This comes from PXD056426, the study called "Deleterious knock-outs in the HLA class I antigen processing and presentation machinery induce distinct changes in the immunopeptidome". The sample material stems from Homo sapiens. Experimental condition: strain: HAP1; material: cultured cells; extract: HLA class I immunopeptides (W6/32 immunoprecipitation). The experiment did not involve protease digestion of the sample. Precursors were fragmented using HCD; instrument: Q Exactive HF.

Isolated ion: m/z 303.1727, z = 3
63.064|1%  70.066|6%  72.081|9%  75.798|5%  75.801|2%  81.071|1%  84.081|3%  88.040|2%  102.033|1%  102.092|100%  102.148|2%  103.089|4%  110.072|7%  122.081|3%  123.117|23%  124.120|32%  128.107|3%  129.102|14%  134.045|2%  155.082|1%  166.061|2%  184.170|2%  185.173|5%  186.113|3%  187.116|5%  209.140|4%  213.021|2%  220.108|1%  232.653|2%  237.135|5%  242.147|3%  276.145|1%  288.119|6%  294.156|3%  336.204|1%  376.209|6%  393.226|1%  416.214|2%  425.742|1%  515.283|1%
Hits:
#1 GVHVVKPGD | very strong
Modifications: none | Molecular formula: C40H66N12O12 | Error: +4.3 ppm | Explained intensity: 25% | Cleavages seen: 7 of 8 | Protein match: Immunoglobulin G-binding protein A (spa, P38507) | Taxon: Staphylococcus aureus | Measured neutral mass: 906.496 Da
Peaks accounted for:
134.045	y1
288.119	y3
416.214	y4
515.283	y5
376.209	y7++
425.742	y8++
294.156	b3
393.226	b4
276.145	b3-H2O
129.102	a2
336.204	int. VHV
70.066	immonium P
72.081	immonium V
84.081	immonium K-NH3
88.040	immonium D
110.072	immonium H